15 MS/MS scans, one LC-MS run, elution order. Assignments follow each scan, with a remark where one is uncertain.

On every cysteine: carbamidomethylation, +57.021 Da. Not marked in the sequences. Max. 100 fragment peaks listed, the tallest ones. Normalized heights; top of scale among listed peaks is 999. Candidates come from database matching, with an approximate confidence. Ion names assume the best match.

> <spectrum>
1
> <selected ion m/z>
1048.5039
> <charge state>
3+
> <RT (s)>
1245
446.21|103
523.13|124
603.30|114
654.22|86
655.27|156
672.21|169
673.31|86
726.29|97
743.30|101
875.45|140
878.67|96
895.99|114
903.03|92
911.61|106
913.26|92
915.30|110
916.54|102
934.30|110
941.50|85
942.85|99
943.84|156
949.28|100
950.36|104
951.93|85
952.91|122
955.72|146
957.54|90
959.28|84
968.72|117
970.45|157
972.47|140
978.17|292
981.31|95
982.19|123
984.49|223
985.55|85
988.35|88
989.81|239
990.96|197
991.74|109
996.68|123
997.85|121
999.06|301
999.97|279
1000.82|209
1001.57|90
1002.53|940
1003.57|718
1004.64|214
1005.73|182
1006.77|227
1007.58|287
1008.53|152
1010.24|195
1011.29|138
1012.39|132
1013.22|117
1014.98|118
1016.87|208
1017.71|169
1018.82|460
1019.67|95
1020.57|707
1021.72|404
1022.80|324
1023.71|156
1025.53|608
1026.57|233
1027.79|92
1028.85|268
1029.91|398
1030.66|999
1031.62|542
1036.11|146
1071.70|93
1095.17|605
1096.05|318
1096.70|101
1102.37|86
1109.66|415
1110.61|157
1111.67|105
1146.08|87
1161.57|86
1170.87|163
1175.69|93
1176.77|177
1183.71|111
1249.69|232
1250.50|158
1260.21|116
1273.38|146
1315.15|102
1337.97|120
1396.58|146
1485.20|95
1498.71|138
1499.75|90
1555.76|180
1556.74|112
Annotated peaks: -
Sequence: unassigned

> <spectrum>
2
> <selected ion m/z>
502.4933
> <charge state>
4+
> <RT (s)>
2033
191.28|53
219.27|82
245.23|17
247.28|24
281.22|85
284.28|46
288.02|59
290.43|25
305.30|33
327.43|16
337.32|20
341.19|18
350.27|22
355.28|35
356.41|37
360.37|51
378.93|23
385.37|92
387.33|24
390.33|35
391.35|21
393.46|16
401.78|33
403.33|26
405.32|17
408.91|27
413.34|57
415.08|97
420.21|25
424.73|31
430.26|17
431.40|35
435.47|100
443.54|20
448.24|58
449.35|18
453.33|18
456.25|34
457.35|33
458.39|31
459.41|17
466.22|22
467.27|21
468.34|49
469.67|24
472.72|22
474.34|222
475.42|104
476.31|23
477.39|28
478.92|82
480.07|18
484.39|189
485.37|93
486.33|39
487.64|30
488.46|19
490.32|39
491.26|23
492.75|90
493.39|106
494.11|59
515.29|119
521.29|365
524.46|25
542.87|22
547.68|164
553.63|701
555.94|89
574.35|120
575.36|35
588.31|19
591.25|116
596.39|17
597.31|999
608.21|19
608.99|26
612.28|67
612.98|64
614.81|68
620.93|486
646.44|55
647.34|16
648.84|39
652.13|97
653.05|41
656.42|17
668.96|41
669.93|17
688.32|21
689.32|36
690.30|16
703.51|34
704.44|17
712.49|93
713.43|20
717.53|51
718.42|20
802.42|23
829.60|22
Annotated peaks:
- 219.27: b2
- 350.27: b3
- 390.33: y4
- 477.39: y5
- 478.92: b12(3+)
- 521.29: y14(3+)
- 553.63: y15(3+)
- 555.94: y10(2+)
- 574.35: y6
- 575.36: y6+i
- 597.31: y16(3+)
- 620.93: y17(3+)
- 712.49: y13(2+)
Sequence: FAMPHSILMMHHPSGASR (confident)
Theoretical neutral mass: 2005.9437 Da
Source protein: ATP-dependent Clp protease proteolytic subunit (CHLRE_16g682900v5, A8IS47)
Order not shown by the fragments: S6-L8, M9-H12, G15-R18

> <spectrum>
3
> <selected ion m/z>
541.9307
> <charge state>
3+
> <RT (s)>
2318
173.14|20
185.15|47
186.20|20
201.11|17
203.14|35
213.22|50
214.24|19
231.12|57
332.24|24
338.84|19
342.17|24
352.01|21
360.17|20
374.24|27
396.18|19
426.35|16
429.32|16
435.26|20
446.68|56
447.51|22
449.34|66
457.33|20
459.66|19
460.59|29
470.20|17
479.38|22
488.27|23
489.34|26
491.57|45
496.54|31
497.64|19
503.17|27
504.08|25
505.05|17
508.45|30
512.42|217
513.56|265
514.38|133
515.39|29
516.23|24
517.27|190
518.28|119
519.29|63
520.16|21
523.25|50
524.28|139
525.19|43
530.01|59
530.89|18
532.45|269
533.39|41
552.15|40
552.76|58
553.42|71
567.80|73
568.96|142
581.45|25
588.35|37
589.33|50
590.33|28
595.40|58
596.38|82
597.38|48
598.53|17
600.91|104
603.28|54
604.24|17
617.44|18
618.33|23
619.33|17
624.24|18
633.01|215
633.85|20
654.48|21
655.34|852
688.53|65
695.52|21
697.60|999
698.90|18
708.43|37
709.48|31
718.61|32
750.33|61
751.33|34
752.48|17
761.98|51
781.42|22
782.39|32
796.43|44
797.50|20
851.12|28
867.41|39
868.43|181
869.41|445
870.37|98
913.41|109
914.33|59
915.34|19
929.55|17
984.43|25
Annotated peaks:
- 203.14: a2
- 231.12: b2
- 360.17: b3
- 488.27: b4
- 512.42: y8(2+)
- 568.96: y9(2+)
- 633.01: y10(2+)
- 697.60: y11(2+)
Sequence: TEEQIMTDFTRPR (confident)
Theoretical neutral mass: 1622.7723 Da
Source protein: ATP-dependent Clp protease proteolytic subunit (CHLRE_03g204350v5, A8IXD6)
Order not shown by the fragments: T1-E2, M6-R13

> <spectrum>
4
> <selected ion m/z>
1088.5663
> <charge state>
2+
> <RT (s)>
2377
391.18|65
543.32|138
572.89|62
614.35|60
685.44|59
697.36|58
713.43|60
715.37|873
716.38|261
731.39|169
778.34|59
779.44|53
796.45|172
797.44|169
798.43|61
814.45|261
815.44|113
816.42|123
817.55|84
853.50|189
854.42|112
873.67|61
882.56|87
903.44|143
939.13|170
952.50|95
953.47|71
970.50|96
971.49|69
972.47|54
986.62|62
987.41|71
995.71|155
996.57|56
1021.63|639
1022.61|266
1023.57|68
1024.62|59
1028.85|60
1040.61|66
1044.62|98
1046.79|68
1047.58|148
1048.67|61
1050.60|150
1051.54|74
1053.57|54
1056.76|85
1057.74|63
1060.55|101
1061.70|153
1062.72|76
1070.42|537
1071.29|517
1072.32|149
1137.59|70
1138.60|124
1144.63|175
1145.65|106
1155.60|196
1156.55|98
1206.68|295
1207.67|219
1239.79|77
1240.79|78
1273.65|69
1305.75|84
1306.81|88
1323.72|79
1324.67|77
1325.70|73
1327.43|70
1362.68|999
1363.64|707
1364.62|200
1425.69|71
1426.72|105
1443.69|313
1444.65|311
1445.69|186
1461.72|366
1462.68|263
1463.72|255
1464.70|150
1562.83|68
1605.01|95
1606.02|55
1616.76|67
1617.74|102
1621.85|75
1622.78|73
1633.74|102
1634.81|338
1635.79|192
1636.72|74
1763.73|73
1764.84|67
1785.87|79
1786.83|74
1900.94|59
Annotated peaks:
- 543.32: y5
- 614.35: y6
- 685.44: y7
- 853.50: y9 or b8-H2O
- 939.13: y19(2+)
- 952.50: b9-H2O
- 970.50: b9
- 971.49: b9+i
- 1021.63: y11
- 1022.61: y11+i
- 1137.59: b11-H2O
- 1138.60: b11-NH3
- 1155.60: b11
- 1156.55: b11+i
- 1206.68: y13
- 1207.67: y13+i
- 1305.75: y14
- 1323.72: b13
- 1324.67: b13+i
- 1562.83: b16
- 1616.76: b17-NH3
- 1633.74: b17
Sequence: AVEDLQNTVGQPAPAAAPEVAK (fairly confident)
Theoretical neutral mass: 2175.1172 Da
Source protein: Uncharacterized protein (CHLRE_09g395769v5, A0A2K3DEL0)
Order not shown by the fragments: A1-E3, D4-T8, G10-Q11, P12-A13, P14-A15, P18-K22

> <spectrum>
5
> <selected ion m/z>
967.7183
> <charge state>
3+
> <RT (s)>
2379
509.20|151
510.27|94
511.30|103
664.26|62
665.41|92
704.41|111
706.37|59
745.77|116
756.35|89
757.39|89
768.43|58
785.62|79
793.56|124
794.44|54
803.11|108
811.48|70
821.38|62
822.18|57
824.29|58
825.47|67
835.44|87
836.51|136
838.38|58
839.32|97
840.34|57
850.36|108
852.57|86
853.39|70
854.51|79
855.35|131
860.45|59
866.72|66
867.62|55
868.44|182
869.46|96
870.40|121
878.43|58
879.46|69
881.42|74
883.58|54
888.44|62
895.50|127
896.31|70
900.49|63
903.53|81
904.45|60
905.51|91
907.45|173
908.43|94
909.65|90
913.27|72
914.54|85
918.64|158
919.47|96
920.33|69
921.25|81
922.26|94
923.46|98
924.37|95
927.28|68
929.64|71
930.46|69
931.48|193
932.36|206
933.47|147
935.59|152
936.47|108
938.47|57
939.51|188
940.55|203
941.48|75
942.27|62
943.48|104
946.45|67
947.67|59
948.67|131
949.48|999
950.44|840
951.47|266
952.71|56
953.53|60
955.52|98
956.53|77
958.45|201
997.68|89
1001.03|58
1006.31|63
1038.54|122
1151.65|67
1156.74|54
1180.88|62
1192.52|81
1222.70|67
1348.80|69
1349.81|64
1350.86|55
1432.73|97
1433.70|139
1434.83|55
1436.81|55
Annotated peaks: -
Sequence: unidentified

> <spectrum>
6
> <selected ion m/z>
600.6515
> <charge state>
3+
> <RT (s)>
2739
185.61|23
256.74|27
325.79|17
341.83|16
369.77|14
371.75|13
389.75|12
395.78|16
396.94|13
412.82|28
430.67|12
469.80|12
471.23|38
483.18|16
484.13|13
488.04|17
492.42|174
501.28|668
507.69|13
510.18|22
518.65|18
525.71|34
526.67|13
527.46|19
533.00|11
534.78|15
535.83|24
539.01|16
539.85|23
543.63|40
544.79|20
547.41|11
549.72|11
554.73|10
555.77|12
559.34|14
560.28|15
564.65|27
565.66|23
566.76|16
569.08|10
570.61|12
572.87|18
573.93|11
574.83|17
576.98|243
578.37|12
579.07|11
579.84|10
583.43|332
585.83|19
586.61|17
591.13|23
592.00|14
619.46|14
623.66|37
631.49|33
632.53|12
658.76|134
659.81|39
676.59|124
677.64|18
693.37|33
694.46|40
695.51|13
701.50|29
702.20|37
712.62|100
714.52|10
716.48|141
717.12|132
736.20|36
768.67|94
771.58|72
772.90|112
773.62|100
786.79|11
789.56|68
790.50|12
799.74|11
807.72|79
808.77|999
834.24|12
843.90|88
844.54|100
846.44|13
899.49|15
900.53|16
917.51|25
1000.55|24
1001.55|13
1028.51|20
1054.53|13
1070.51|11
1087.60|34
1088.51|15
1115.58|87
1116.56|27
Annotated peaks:
- 623.66: y10(2+)
- 658.76: y11(2+)
- 716.48: y12(2+)
- 772.90: y13(2+)
- 773.62: y6
- 808.77: y14(2+)
- 843.90: y15(2+)
Sequence: LAALDAELDDLKEQQK (leaning)

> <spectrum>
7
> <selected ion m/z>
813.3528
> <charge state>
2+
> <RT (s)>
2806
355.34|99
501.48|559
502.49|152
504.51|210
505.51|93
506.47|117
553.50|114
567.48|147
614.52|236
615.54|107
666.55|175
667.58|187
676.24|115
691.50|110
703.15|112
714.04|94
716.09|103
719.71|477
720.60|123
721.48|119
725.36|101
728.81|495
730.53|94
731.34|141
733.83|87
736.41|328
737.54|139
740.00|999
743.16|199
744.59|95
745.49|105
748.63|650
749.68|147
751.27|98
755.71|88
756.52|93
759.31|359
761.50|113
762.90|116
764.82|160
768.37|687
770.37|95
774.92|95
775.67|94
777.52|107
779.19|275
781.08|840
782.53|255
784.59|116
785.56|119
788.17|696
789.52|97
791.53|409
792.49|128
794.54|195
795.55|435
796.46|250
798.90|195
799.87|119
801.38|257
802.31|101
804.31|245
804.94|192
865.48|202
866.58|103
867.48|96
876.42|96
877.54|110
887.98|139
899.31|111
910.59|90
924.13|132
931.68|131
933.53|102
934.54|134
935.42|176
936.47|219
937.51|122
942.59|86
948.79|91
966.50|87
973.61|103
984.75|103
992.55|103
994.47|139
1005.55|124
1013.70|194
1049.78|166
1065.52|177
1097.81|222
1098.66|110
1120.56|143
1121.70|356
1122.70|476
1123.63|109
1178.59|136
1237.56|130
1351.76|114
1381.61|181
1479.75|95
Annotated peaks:
- 691.50: y13(2+)
- 736.41: y6
- 737.54: y6+i
- 740.00: y14(2+)
- 761.50: b8
- 804.31: precursor-H2O(2+)
- 865.48: y7
- 866.58: y7+i
- 936.47: y8
- 937.51: y8+i
- 1065.52: y9
- 1237.56: y11
- 1381.61: y13
Sequence: FPGSGDEAEGGFWNR (leaning)

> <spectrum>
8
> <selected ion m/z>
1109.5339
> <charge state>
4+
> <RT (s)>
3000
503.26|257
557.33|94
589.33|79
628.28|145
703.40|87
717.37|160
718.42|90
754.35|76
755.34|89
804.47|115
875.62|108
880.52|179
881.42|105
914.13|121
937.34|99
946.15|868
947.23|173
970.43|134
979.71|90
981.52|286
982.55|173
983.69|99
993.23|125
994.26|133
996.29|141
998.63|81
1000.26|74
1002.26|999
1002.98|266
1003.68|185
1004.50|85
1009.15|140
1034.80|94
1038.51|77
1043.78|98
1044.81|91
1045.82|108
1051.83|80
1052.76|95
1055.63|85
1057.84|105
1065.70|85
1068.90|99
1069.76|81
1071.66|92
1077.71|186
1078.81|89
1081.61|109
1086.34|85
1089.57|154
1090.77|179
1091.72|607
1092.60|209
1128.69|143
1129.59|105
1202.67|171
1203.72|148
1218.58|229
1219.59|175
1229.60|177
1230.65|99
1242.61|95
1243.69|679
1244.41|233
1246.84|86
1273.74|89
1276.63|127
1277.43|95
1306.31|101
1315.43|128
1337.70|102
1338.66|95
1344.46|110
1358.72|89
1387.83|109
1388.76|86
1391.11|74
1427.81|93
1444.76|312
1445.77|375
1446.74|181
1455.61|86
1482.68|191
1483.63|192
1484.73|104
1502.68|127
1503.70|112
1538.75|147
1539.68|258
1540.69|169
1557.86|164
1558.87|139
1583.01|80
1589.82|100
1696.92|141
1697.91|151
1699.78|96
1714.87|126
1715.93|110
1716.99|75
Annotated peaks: -
Sequence: no reliable match

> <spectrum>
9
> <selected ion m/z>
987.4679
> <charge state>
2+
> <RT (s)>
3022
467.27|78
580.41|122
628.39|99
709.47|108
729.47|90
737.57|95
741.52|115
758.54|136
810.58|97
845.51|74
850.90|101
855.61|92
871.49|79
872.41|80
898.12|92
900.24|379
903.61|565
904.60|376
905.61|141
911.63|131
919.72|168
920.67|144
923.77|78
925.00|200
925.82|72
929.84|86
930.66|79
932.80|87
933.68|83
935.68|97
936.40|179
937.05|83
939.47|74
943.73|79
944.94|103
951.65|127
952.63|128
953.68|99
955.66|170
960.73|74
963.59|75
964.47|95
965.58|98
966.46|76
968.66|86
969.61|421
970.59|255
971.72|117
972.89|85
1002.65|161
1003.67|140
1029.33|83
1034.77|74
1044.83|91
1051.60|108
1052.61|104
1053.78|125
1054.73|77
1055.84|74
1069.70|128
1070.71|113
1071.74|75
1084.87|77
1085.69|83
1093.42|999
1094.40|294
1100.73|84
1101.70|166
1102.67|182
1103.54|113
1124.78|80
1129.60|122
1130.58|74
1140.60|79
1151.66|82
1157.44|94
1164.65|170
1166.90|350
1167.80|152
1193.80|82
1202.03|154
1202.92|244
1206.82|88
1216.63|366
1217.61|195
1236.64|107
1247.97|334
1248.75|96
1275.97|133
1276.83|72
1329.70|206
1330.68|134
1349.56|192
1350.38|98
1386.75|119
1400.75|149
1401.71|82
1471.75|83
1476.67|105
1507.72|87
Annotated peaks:
- 467.27: y3
- 580.41: y4
- 628.39: b7-NH3
- 709.47: y5
- 741.52: b8-NH3
- 758.54: b8
- 810.58: y6
- 845.51: b9
- 911.63: y7
- 1129.60: y9
- 1130.58: y9+i
- 1164.65: b12
- 1216.63: y10
- 1217.61: y10+i
- 1329.70: y11
- 1330.68: y11+i
- 1400.75: y12
- 1401.71: y12+i
- 1471.75: y13
- 1507.72: b15
Sequence: NM(ox)VAAAALSM(ox)ATTELEYR (fairly confident)
Theoretical neutral mass: 1972.9234 Da
Source protein: Mitochondrial import inner membrane translocase subunit (CHLRE_12g514900v5, A8JHD2)
Order not shown by the fragments: N1-A5, M10-A11, E16-R18

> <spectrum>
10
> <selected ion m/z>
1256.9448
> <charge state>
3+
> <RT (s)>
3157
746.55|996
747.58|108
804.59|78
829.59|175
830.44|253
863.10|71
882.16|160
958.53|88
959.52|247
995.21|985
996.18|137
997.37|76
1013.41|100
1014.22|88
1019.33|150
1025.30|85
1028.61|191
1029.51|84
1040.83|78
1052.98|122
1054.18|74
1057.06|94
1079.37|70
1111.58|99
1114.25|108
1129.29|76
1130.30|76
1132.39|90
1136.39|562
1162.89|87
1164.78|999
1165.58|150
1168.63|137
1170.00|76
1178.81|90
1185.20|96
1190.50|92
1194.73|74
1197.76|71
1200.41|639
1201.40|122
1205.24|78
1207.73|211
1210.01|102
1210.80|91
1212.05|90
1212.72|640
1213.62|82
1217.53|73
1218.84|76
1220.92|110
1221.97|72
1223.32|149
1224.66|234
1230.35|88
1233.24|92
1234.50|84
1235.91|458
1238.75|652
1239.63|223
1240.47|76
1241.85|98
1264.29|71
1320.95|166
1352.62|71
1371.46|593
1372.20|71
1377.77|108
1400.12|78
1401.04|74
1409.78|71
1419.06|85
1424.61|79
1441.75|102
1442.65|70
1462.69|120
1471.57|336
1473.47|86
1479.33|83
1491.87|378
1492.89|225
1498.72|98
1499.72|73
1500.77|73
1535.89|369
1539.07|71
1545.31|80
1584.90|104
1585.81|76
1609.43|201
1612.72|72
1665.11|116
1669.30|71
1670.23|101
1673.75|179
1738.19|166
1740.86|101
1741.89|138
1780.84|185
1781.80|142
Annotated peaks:
- 746.55: y14(2+)
- 995.21: y19(2+)
- 1028.61: b8
- 1029.51: b8+i
- 1136.39: y22(2+)
- 1164.78: y23(2+)
- 1200.41: y24(2+)
- 1218.84: y11-H2O
- 1224.66: b10-H2O
- 1235.91: y25(2+)
- 1264.29: y26(2+)
- 1320.95: y27(2+)
- 1352.62: b12-H2O
- 1371.46: y28(2+)
- 1372.20: b27(2+)
- 1377.77: y13-NH3
- 1424.61: b13-NH3
- 1441.75: b13
- 1442.65: b13+i
- 1471.57: y30(2+)
- 1491.87: y14
- 1492.89: y14+i
- 1498.72: b14 or b29(2+)
- 1535.89: y31(2+)
- 1609.43: y32(2+)
- 1673.75: y33(2+)
- 1738.19: y34(2+)
- 1780.84: b17
- 1781.80: b17+i
Sequence: M(ox)M(ox)EQFESLTLGAAGPGQPEGVDPASLPRPVGEALER (fairly confident)
Theoretical neutral mass: 3767.8135 Da
Source protein: COP-II coat subunit (CHLRE_02g091150v5, A0A2K3E191)
Order not shown by the fragments: S7-L8, P15-Q17, P18-D22, P23-P27, R28-R36

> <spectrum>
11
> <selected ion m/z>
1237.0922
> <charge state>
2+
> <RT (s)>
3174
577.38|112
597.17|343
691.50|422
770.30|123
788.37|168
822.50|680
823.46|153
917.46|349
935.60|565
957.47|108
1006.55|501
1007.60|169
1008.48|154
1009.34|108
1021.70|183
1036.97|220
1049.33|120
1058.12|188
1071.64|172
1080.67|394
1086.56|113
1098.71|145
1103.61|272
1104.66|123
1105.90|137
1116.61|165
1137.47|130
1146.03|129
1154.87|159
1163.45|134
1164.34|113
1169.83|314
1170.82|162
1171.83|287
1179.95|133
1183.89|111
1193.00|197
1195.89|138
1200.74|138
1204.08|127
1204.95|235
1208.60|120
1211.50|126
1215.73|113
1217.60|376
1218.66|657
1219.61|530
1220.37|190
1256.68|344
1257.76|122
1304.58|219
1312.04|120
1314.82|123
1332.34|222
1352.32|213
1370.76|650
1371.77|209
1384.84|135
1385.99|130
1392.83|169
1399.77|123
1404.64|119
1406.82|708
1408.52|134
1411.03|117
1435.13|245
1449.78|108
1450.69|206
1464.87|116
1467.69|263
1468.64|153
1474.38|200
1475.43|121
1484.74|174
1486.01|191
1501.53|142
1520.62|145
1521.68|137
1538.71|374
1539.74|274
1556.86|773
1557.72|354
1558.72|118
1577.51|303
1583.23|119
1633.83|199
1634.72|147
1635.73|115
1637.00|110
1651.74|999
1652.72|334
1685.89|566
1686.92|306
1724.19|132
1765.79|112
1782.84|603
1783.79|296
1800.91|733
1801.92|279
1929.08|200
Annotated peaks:
- 577.38: y5
- 691.50: y7
- 788.37: b9
- 822.50: y8
- 823.46: y8+i
- 917.46: b10
- 935.60: y9
- 1006.55: y10
- 1007.60: y10+i
- 1080.67: y20(2+)
- 1086.56: b11-NH3
- 1103.61: b11
- 1104.66: b11+i
- 1169.83: y11
- 1170.82: y11+i
- 1208.60: y23(2+)
- 1217.60: b12
- 1256.68: y12
- 1257.76: y12+i
- 1304.58: b13
- 1370.76: y13
- 1371.77: y13+i
- 1450.69: b14-NH3
- 1467.69: b14
- 1468.64: b14+i
- 1520.62: b15-H2O
- 1538.71: b15
- 1539.74: b15+i
- 1556.86: y14
- 1557.72: y14+i
- 1633.83: b16-H2O
- 1651.74: b16
- 1652.72: b16+i
- 1685.89: y15
- 1686.92: y15+i
- 1765.79: b17-NH3
- 1782.84: b17
- 1783.79: b17+i
- 1800.91: y16
- 1801.92: y16+i
- 1929.08: y17
Sequence: GGQASGSKDEWNSYAIMGGFALVK (confident)
Theoretical neutral mass: 2472.1744 Da
Source protein: ATP synthase epsilon chain, chloroplastic (atpE, P07891)
Order not shown by the fragments: G2-A4, S5-S7, F20-K24

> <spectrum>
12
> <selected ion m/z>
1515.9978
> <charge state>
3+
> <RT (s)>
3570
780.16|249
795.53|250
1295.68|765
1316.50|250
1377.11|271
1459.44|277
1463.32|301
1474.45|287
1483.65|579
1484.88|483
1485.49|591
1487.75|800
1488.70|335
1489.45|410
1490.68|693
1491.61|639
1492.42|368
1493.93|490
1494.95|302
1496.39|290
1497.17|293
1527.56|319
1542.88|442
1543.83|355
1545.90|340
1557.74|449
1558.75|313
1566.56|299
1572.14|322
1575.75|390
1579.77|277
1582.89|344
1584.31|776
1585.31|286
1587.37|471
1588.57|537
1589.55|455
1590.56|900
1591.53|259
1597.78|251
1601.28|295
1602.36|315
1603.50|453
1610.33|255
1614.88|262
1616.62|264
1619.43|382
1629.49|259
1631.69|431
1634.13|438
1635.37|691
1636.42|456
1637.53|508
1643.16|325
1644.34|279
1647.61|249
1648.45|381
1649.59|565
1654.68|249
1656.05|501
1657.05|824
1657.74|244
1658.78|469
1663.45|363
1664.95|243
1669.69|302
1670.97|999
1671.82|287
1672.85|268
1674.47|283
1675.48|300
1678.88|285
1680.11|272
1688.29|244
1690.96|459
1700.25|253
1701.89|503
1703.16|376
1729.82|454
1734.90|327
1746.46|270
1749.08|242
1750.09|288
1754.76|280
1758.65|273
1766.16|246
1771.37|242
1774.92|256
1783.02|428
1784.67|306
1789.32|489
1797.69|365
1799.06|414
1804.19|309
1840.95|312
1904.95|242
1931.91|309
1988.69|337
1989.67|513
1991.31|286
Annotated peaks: -
Sequence: unidentified

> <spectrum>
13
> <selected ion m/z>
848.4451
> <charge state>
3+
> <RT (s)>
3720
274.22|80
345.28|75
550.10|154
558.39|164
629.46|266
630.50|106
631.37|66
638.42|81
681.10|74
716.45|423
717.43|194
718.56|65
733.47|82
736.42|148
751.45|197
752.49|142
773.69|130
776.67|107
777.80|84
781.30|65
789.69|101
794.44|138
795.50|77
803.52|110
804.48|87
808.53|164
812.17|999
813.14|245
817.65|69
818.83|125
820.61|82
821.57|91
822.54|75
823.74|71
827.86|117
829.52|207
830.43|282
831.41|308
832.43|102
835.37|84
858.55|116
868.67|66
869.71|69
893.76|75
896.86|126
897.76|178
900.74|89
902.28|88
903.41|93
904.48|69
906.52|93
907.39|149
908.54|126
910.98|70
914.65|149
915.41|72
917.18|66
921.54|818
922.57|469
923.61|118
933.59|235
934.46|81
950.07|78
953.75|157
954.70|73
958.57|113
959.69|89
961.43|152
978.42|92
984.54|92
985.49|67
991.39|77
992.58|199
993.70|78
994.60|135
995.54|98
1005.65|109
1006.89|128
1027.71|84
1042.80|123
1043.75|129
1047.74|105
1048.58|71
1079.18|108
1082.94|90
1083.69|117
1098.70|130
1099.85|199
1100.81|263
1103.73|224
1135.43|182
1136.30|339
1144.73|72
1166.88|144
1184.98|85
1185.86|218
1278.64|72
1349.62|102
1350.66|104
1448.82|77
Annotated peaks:
- 274.22: y2
- 345.28: y3
- 558.39: y5
- 629.46: y6
- 630.50: y6+i
- 638.42: b5
- 716.45: y7
- 717.43: y7+i
- 733.47: b6-H2O
- 751.45: b6
- 776.67: b14(2+)
- 808.53: b7
- 812.17: y15(2+)
- 829.52: y8
- 868.67: y16(2+)
- 914.65: b16(2+)
- 921.54: b8
- 922.57: b8+i
- 953.75: y18(2+)
- 984.54: b18-H2O(2+)
- 992.58: y9
Sequence: VIYDFIGIPEADFAYLSANVAVR (confident)
Theoretical neutral mass: 2542.3108 Da
Source protein: Cytochrome P450 (CHLRE_01g007950v5, A0A2K3E587)
Order not shown by the fragments: V1-F5, P9-A14, N19-V20, V22-R23

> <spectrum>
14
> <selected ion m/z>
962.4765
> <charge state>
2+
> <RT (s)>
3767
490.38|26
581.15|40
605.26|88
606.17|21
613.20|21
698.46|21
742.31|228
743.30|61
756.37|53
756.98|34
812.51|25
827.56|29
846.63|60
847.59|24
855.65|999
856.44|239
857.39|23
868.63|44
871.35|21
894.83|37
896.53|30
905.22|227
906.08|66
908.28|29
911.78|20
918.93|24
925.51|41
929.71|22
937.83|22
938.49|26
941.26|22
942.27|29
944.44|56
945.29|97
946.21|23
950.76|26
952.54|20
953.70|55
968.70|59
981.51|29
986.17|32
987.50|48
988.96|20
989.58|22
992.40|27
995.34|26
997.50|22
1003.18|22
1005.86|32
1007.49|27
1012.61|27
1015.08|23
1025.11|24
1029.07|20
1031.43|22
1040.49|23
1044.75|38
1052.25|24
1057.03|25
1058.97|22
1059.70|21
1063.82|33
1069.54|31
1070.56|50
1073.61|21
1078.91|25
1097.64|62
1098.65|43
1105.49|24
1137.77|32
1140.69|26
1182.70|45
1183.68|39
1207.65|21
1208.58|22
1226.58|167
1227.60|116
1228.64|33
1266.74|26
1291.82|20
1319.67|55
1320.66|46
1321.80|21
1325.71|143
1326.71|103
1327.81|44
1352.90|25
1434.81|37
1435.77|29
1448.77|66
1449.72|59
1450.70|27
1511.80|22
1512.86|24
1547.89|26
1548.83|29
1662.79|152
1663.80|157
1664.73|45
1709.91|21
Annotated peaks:
- 490.38: y4
- 605.26: y5
- 606.17: y5+i
- 698.46: b6
- 742.31: y6
- 743.30: y6+i
- 855.65: y14(2+)
- 905.22: y15(2+)
- 938.49: b8-H2O
- 1069.54: b9
- 1097.64: y9
- 1098.65: y9+i
- 1182.70: b10
- 1183.68: b10+i
- 1208.58: y10-H2O
- 1226.58: y10
- 1227.60: y10+i
- 1319.67: b11
- 1320.66: b11+i
- 1325.71: y11
- 1326.71: y11+i
- 1434.81: b12
- 1435.77: b12+i
- 1511.80: y12
- 1512.86: y12+i
- 1547.89: b13
- 1548.83: b13+i
- 1662.79: b14
- 1663.80: b14+i
- 1709.91: y14
Sequence: DVPTWVEELLHDLDSR (confident)
Theoretical neutral mass: 1922.9374 Da
Source protein: 38 kDa RNA-binding protein (RB38, Q6EMK7)
Order not shown by the fragments: P3-T4, E8-L9, S15-R16

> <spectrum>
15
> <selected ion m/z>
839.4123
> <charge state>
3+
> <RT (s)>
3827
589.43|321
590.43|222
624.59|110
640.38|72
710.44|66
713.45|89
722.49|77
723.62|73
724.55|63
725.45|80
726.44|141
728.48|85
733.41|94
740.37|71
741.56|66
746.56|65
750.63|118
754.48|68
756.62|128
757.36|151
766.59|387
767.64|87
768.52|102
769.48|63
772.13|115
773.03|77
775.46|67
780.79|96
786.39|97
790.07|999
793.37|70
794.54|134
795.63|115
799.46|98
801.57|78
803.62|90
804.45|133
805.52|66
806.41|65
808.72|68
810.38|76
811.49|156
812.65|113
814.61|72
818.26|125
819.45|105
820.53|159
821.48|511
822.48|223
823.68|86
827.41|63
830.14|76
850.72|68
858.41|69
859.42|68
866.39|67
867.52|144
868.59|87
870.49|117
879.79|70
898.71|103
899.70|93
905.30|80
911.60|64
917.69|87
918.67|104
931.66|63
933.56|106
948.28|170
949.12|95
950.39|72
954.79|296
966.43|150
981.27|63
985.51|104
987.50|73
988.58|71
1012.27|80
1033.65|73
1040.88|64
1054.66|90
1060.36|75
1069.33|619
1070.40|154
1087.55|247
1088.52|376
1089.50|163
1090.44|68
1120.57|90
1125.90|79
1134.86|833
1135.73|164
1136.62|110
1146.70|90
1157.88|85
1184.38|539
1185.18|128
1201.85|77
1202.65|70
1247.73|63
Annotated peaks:
- 624.59: b12(2+)
- 728.48: b7
- 766.59: b15(2+)
- 799.46: b8
- 870.49: b9
- 954.79: b18(2+)
- 985.51: y9
- 1033.65: b10
- 1069.33: b21(2+)
- 1134.86: b22(2+)
- 1146.70: b11
- 1184.38: b23(2+)
- 1247.73: b12
Sequence: FLALDPAAAYITGQVYNVDGGMVM (fairly confident)
Theoretical neutral mass: 2515.2127 Da
Source protein: 3-oxoacyl-[acyl-carrier-protein] reductase (CHLRE_03g172000v5, Q84X75)
Order not shown by the fragments: F1-A7, G13-V15, Y16-V18, D19-G21

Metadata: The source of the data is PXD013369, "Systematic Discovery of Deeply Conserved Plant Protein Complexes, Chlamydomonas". organism=Chlamydomonas reinhardtii. The digest was prepared with trypsin. Method used for fragmentation: CID. The fragment scans are low resolution (about ±0.5 m/z).